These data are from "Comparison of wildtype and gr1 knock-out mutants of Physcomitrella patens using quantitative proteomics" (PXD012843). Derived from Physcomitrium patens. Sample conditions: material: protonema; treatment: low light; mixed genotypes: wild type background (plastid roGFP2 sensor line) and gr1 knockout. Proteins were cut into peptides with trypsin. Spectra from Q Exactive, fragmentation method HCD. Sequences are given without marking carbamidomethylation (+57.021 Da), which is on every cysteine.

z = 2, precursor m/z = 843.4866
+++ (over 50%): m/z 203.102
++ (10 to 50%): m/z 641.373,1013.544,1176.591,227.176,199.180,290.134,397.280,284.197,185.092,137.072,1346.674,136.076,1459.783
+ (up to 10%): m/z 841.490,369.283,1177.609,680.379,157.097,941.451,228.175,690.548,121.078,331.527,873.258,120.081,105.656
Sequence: ILIGLYGDTVPIGAQR
Posterior probability: 90%
Lower-ranked matches: nothing close
Chemical formula: C77H128N20O22 | Theoretical neutral mass: 1684.9512 Da | Error: +4.4 ppm | Observed mass: 1684.959 Da | Residues the ladder does not order: I3-G4, G7-D8, T9-V10, P11-R16
Fragment ions: y6 at 641.373, y8 at 841.490, y10 at 1013.544, y11 at 1176.591, y14 at 1459.783, b2 at 227.176, b4 at 397.280, a2 at 199.180, a4 at 369.283, int. LIG at 284.197, imm(Y) at 136.076